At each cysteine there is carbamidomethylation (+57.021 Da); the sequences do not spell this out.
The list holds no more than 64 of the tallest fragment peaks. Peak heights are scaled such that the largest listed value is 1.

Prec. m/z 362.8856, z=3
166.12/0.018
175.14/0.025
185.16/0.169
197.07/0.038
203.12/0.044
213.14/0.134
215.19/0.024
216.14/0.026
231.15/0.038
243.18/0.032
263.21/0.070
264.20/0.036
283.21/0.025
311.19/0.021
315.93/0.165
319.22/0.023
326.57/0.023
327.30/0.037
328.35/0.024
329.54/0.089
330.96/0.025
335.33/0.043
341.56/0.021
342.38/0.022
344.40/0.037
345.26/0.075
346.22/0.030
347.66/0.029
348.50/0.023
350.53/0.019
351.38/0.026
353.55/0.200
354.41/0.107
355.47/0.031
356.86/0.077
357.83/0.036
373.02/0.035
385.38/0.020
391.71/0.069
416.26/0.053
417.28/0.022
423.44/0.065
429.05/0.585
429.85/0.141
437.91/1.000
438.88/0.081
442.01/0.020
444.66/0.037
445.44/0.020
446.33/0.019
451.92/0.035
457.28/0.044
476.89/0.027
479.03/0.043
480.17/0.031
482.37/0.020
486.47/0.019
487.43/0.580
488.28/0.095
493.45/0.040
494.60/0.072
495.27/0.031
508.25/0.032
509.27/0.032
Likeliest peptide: IVEDLELKK
Match confidence: 70%
Neutral mass: 1085.635 Da
Explained peaks: 437.91: y(7)(2+), 487.43: y(8)(2+), 185.16: a(2), 315.93: y(5)(2+), 213.14: b(2), 457.28: b(4)

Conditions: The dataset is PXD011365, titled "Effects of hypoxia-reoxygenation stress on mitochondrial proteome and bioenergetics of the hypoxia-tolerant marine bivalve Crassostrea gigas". Sample: Magallana gigas. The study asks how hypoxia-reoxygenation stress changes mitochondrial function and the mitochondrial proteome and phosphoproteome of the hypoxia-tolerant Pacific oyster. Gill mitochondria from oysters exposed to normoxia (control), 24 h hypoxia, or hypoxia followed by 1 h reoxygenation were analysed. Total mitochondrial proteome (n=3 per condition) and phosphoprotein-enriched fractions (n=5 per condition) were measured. Sample details: material: gill mitochondria; extract: phosphoprotein-enriched mitochondrial proteins. Peptides were produced with trypsin as the protease. Expect fragment mass errors of up to 0.5 m/z.